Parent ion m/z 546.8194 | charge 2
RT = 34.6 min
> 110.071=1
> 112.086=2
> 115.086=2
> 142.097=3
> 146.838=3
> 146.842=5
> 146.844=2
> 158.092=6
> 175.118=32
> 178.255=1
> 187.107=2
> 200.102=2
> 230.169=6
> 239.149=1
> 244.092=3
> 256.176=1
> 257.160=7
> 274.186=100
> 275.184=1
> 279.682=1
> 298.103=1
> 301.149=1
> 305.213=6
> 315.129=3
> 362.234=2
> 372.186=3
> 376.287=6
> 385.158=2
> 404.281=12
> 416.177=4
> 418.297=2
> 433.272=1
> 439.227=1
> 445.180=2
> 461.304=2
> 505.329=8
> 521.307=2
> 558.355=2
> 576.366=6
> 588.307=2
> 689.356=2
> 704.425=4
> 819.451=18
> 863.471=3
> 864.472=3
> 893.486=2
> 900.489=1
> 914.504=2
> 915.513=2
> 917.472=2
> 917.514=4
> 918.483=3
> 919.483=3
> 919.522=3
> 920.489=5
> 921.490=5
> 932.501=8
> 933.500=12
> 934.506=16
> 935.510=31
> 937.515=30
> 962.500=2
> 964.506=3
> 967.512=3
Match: (tmtpro)-VTAQDVR (prob. 99%)
Modified residues: a TMTpro tag on the N-terminus | Elemental formula: C40[13C]7H82N12[15N]2O15 | Theoretical neutral mass: 1091.6260 Da | Mass error: -1.6 ppm | Bonds covered: 6 of 6 | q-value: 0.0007 | Protein: Moesin (MSN, P26038) | Location: 65-71 | Taxon: Homo sapiens | Measured neutral mass: 1091.624 Da | Stretches of unproven order: none
Marked peaks: 274.186 (y2) | 175.118 (y1) | 819.451 (b5) | 404.281 (b1) | 505.329 (b2) | 257.160 (y2-NH3) | 576.366 (b3) | 158.092 (y1-NH3) | 305.213 (cleaved tag) | 376.287 (a1) | 704.425 (b4) | 416.177 (internal-TAQD) | 244.092 (internal-QD) | 315.129 (internal-AQD) | 372.186 (y3-NH3) | 689.356 (y6) | 112.086 (Imm-R-NH3) | 558.355 (b3-H2O) | 200.102 (internal-AQ) | 588.307 (y5) | 256.176 (y2-H2O) | 301.149 (internal-TAQ)

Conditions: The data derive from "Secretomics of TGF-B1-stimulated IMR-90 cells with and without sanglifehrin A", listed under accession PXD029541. Derived from Homo sapiens. Experimental condition: strain: IMR-90; material: lung fibroblast culture supernatant (secretome); method: TMT multiplexed, Orbitrap Fusion Lumos; extract: tryptic peptides. The digestion used trypsin.